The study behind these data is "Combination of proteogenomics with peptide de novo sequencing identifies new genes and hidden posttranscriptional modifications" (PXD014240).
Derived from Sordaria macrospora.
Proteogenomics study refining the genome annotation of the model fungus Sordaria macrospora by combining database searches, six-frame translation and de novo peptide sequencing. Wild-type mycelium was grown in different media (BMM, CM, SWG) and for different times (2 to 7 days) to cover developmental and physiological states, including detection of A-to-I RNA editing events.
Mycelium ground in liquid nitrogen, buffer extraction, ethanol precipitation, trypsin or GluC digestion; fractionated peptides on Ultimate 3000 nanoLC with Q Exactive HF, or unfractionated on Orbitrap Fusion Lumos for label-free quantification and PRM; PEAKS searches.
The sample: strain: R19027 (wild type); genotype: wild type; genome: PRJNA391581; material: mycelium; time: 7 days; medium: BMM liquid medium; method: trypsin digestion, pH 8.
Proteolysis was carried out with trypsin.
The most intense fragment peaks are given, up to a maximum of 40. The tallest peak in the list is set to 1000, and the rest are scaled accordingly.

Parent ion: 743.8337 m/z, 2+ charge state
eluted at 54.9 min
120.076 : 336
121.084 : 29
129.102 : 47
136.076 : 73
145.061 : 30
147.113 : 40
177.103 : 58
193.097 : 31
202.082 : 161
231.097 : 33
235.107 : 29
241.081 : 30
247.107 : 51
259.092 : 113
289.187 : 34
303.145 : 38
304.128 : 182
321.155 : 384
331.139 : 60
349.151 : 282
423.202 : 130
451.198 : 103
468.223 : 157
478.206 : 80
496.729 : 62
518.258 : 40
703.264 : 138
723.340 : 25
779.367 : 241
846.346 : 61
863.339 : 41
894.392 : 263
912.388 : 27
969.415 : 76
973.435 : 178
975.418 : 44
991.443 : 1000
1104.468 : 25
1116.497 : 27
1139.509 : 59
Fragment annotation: 147.113 y_1 +K, 289.187 y_3 +AA, 518.258 y_5 +ND, 779.367 y_8 +GGF, 894.392 y_9 +N[+0.9840], 991.443 y_10 +P, 145.061 b_2 +SG, 202.082 b_3 +G, 349.151 b_4 +F, 969.415 b_10, 129.102 y_1-H2O, 973.435 y_10-H2O, 331.139 b_4-H2O, 478.206 b_5-H2O, 321.155 a_4
Likeliest peptide: SGGFFPN[+0.9840]GGFNDAAK
Probability correct: 99%
Mods: deamidation on N7
Chemical formula: C67H91N17O22
Precursor error: +0.3 ppm
Bond coverage: 9 of 14
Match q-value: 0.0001
Protein: Tyrosine specific protein phosphatases domain-containing protein (SMACR_02700, A0A8S9A808)
Location: 80-94
Residues whose order the peaks leave open: S1-G2, G8-F10, N11-D12